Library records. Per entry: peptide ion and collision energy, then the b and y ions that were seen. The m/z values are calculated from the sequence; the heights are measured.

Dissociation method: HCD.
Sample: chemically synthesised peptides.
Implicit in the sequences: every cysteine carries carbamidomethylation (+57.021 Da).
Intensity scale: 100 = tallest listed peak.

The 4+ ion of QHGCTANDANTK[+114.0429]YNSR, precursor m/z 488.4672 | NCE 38
175.119, 11 <y1>
262.151, 17 <y2>
266.125, 9 <b2>
292.616, 2 <b5^2>
323.146, 11 <b3>
328.134, 1 <b6^2>
376.194, 36 <y3>
391.201, 3 <y5^2>
441.725, 8 <y6^2>
483.177, 9 <b4>
490.231, 5 <y12^3>
498.746, 3 <y7^2>
534.265, 2 <y8^2>
539.257, 100 <y4>
584.225, 16 <b5>
591.779, 4 <y9^2>
648.800, 1 <y10^2>
655.262, 6 <b6>
781.395, 27 <y5>
882.443, 23 <y6>
996.486, 19 <y7>
1067.523, 7 <y8>
1182.550, 2 <y9>

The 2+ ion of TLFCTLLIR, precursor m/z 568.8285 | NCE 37
175.119, 18 <y1>
215.139, 29 <b2>
288.203, 7 <y2>
362.207, 2 <b3>
388.228, 2 <y6^2>
401.287, 11 <y3>
514.371, 14 <y4>
522.238, 3 <b4>
615.419, 43 <y5>
775.449, 65 <y6>
922.518, 100 <y7>
1035.602, 3 <y8>

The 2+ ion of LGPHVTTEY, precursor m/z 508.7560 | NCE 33
171.113, 3 <b2>
182.081, 100 <y1>
311.124, 2 <y2>
405.224, 14 <b4>
418.219, 1 <b8^2>
504.293, 28 <b5>
605.341, 13 <b6>
706.388, 17 <b7>
835.431, 24 <b8>
903.421, 2 <y8>

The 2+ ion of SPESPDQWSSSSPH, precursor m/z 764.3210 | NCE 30
156.077, 25 <y1>
185.092, 55 <b2>
253.130, 61 <y2>
314.135, 68 <b3>
340.162, 13 <y3>
401.167, 48 <b4>
427.194, 12 <y4>
514.226, 25 <y5>
564.241, 29 <y10^2>
601.258, 48 <y6>
607.757, 19 <y11^2>
613.246, 6 <b6>
720.805, 28 <y13^2>
741.305, 8 <b7>
787.337, 28 <y7>
915.396, 13 <y8>
927.384, 8 <b8>
1030.422, 15 <y9>
1127.475, 100 <y10>
1214.507, 47 <y11>
1343.550, 13 <y12>

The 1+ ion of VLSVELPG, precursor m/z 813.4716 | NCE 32
173.092, 91 <y2>
213.160, 56 <b2>
286.176, 34 <y3>
300.192, 49 <b3>
399.260, 17 <b4>
415.219, 43 <y4>
528.303, 100 <b5>
641.387, 16 <b6>

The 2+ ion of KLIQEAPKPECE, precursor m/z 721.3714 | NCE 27
148.060, 2 <y1>
242.186, 18 <b2>
308.091, 45 <y2>
355.270, 32 <b3>
437.134, 4 <y3>
483.329, 9 <b4>
503.308, 3 <b9^2>
534.186, 100 <y4>
544.240, 3 <y9^2>
567.830, 9 <b10^2>
600.782, 5 <y10^2>
612.372, 18 <b5>
647.845, 22 <b11^2>
662.281, 7 <y5>
683.409, 50 <b6>
759.334, 64 <y6>
780.461, 4 <b7>
830.371, 34 <y7>
908.556, 37 <b8>
959.414, 22 <y8>
1005.609, 1 <b9>
1087.472, 22 <y9>
1134.652, 10 <b10>
1200.557, 28 <y10>
1313.641, 11 <y11>

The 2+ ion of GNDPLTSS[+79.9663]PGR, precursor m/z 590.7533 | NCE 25
172.072, 14 <b2>
175.119, 3 <y1>
287.099, 25 <b3>
329.193, 21 <y3>
384.151, 7 <b4>
447.708, 100 <y8^2>
496.192, 12 <y4>
497.235, 7 <b5>
505.221, 29 <y9^2>
562.243, 2 <y10^2>
583.224, 27 <y5>
598.283, 13 <b6>
684.271, 44 <y6>
797.355, 13 <y7>
894.408, 52 <y8>
1009.435, 10 <y9>

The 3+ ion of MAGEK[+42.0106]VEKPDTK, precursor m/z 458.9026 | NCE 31
147.113, 19 <y1>
203.085, 17 <b2>
248.160, 100 <y2>
260.106, 2 <b3>
363.187, 3 <y3>
389.149, 2 <b4>
460.240, 51 <y4>
493.779, 21 <y8^2>
558.301, 6 <y9^2>
586.812, 45 <y10^2>
588.335, 20 <y5>
622.330, 56 <y11^2>
717.378, 36 <y6>
816.446, 36 <y7>
986.552, 12 <y8>

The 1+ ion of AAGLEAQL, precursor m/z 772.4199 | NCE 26
200.103, 48 <b3>
260.160, 34 <y2>
313.187, 45 <b4>
331.198, 25 <y3>
442.230, 100 <b5>
460.240, 16 <y4>
513.267, 92 <b6>
630.346, 12 <y6>
641.325, 82 <b7>